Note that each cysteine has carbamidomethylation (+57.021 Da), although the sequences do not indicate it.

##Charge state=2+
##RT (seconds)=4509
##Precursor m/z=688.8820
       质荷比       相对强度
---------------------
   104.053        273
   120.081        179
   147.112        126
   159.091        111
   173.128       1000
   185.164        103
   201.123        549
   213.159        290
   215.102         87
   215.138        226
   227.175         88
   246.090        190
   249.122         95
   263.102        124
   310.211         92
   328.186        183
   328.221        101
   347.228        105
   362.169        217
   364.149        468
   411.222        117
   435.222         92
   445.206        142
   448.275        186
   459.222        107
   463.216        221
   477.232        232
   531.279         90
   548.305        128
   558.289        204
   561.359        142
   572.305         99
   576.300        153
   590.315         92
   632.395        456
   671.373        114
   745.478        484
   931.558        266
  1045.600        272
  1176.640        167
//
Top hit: SLMNWIALTTVK
Estimated probability: 99%
Alternatives: none found
Elemental formula: C63H105N15O17S; Backbone bonds with an ion: 9 of 11; Protein match: dCMP deaminase (LOC116286849, A0A6P8H1R2)
Ions assigned:
  104.053 imm. M
  147.112 y1+
  159.091 imm. W
  173.128 a2+
  201.123 b2+
  215.138 internal LT
  246.090 internal MN
  347.228 y3+
  448.275 y4+
  561.359 y5+
  632.395 y6+
  745.478 y7+
  931.558 y8+
  1045.600 y9+
  1176.640 y10+

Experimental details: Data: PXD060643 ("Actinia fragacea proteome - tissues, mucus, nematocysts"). Species: Actinia fragacea. Experimental condition: material: nematocysts; extract: SDT buffer protein extract, trypsin digest. Protease used: trypsin. Instrument: Q Exactive HF.